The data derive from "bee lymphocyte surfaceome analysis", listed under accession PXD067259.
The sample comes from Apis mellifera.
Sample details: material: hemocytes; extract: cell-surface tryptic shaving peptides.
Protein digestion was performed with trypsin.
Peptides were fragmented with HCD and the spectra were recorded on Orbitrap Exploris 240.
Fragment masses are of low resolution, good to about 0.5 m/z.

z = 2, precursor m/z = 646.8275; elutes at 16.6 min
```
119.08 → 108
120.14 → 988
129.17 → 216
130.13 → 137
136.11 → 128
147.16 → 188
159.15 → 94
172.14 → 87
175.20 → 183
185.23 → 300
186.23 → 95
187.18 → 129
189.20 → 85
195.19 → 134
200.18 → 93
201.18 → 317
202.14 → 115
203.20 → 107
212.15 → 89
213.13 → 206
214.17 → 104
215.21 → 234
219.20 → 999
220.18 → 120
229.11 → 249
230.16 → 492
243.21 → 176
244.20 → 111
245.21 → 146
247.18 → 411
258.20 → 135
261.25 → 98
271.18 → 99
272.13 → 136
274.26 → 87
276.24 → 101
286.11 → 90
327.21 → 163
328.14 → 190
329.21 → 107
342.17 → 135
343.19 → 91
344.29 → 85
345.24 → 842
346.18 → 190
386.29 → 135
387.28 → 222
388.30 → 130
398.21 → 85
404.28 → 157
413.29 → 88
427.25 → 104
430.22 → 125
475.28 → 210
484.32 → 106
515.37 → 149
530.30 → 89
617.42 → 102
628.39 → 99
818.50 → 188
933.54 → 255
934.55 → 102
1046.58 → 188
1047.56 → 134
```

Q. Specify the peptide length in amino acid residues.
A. The peptide has 12 residues.

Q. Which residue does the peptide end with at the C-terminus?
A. Residue: lysine (K).

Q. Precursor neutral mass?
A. Neutral mass: 1291.640 Da; formula: (m/z − 1.00728) × 2.

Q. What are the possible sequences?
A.
* FVIDSNAAAQEK	confident, 99%

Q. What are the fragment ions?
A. 147.16 -> y1, 276.24 -> y2, 404.28 -> y3, 617.42 -> y6, 933.54 -> y9, 1046.58 -> y10, 247.18 -> b2, 129.17 -> y1-H2O, 258.20 -> y2-H2O, 386.29 -> y3-H2O, 387.28 -> y3-NH3, 229.11 -> b2-H2O, 219.20 -> a2, 475.28 -> y4 or b4, 818.50 -> y8 or b8, 934.55 -> y9 iso1, 1047.56 -> y10 iso1

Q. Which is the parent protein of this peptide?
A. Protein mini spindles isoform X1 (LOC409359, A0A7M7R580), residues 56 to 67.